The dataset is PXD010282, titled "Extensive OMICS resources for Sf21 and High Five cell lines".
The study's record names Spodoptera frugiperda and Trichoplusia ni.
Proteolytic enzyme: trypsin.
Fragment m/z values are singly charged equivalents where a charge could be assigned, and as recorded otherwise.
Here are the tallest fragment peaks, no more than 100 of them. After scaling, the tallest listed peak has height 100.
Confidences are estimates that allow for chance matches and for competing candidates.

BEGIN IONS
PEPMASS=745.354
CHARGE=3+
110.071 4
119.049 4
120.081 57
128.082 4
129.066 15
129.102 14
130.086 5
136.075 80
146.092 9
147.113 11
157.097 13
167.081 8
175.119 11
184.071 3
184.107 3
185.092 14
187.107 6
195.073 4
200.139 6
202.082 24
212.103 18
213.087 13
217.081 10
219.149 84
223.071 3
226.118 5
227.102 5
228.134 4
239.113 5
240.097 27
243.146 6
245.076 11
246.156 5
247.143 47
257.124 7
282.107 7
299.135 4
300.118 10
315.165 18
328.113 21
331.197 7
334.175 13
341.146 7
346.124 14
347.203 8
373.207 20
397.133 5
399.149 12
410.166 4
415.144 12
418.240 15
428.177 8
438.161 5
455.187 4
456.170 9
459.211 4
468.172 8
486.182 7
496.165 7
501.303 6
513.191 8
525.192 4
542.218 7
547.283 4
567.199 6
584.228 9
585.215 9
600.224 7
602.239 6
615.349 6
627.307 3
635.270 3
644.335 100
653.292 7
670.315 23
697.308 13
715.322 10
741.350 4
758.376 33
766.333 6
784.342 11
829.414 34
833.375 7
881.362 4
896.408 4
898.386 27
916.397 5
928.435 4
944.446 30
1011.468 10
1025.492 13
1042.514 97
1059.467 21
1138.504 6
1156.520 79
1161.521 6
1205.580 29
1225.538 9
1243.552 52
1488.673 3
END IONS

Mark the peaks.
- y1-H2O, 129.102
- y1-NH3, 130.086
- imm(Y), 136.075
- y1, 147.113
- y3++, 187.107
- b2-H2O, 239.113
- b2-NH3, 240.097
- b2, 257.124
- int(PNS), 299.135
- int(ISN), 315.165
- int(TDE-H2O), 328.113
- b3-NH3, 341.146
- int(TDE), 346.124
- y3, 373.207
- int(PNSE), 428.177
- b4-H2O, 455.187
- b4-NH3, 456.170
- y4, 501.303
- int(PNSEN), 542.218
- b5-H2O, 584.228
- b5-NH3, 585.215
- b5, 602.239
- y5, 615.349
- int(PNSENK), 670.315
- b6-H2O, 697.308
- b6, 715.322
- b7-H2O, 784.342
- b8-H2O, 898.386
- b8, 916.397
- y8-NH3, 928.435
- b9-H2O, 1011.468
- y9-NH3, 1025.492
- y9, 1042.514
- y10, 1205.580

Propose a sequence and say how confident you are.
QQTDEISNIYPNSENKPEK - 99%

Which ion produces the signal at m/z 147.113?
Ion: y1. m/z: 147.113. Corresponds to the last residue (K), charge 1+.

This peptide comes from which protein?
NOL1/NOP2/Sun domain family member 4 (LOC118272205, A0A9R0DLN6, Spodoptera frugiperda), residues 137 to 155.

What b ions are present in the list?
b2, b5, b6 and b8.